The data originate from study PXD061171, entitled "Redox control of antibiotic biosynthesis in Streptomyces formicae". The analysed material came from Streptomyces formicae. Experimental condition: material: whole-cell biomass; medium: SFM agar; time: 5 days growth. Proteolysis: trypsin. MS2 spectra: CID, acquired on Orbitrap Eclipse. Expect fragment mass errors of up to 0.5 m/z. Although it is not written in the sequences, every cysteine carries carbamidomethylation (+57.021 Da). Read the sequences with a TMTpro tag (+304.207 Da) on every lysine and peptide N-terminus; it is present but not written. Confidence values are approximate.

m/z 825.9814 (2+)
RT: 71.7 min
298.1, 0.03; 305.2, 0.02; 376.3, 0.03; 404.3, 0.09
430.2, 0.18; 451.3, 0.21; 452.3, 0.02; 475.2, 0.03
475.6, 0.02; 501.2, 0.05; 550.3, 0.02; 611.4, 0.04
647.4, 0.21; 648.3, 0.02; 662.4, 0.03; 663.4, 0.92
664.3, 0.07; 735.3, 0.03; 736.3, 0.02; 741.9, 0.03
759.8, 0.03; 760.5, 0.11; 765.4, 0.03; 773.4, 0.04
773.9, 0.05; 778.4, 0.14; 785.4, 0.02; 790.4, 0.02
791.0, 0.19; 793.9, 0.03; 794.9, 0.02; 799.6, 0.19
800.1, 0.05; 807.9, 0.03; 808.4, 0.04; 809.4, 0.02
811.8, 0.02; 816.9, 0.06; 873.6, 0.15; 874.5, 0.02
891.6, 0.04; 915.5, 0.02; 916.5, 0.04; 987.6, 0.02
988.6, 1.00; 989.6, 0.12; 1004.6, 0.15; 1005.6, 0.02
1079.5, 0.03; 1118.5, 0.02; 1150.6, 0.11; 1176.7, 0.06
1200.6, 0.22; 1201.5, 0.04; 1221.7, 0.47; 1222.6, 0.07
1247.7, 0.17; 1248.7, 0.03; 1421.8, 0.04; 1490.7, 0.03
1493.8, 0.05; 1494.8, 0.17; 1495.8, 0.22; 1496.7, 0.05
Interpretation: VAGDLIDPDK (confidence 0.50); alternatively VAGDIIDPDK (confidence 0.50)
Leucine and isoleucine cannot be told apart here.
Observed mass: 1649.948 Da
Annotated peaks, assuming the first:
b7	988.6
y3	663.4
b9	1200.6
b4	647.4
y1	451.3
y9	1247.7
b6	873.6
y6	1004.6
y4	778.4
b7 13C	989.6
b5	760.5
b1	404.3
y3 13C	664.3
y8	1176.7
parent-H2O²⁺	816.9
y5	891.6
b9 13C	1201.5
a1	376.3
b2	475.2
y9 13C	1248.7
b4 13C	648.3
y6 13C	1005.6
y6-NH3	987.6
y1 13C	452.3